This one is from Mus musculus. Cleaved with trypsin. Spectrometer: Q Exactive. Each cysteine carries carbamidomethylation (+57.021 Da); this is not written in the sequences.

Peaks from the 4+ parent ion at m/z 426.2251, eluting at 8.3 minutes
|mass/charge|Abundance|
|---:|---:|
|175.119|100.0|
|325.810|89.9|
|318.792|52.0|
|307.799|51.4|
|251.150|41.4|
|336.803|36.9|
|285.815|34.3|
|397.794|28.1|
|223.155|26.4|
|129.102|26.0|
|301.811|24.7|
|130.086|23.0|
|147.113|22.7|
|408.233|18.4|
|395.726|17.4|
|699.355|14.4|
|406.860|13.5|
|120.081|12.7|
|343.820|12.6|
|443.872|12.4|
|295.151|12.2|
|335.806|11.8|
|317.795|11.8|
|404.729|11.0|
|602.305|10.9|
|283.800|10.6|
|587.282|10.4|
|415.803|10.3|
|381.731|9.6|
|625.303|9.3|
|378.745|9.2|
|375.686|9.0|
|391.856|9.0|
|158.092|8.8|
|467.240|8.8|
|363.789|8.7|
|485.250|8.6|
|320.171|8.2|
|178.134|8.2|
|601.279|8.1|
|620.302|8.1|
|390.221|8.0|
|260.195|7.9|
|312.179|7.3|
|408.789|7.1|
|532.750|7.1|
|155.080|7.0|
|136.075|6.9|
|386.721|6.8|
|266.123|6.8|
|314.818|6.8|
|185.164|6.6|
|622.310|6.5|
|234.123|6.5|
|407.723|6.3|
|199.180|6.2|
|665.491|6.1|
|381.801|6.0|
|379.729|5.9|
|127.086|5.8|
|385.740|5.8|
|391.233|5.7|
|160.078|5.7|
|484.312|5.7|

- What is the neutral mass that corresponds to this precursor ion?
  Applying (m/z − 1.00728) × 4 yields 1700.871 Da.

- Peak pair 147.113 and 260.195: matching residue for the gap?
  A residue mass of 113.084, that of leucine or isoleucine (L/I), matches the observed gap of 113.082.

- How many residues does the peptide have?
  Its length is 14 residues.

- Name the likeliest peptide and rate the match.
  HISFHQEQGHQLLK
Assignment confidence: secure

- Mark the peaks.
  147.113: y1 | 260.195: y2 | 251.150: b2 | 485.250: b4 | 622.310: b5 | 375.686: b6++ | 532.750: b9++ | 601.279: b10++ | 443.872: b11+++ | 129.102: y1-H2O | 130.086: y1-NH3 | 484.312: y4-NH3 | 320.171: b3-H2O | 467.240: b4-H2O | 234.123: b4-H2O++ | 223.155: a2 | 120.081: imm F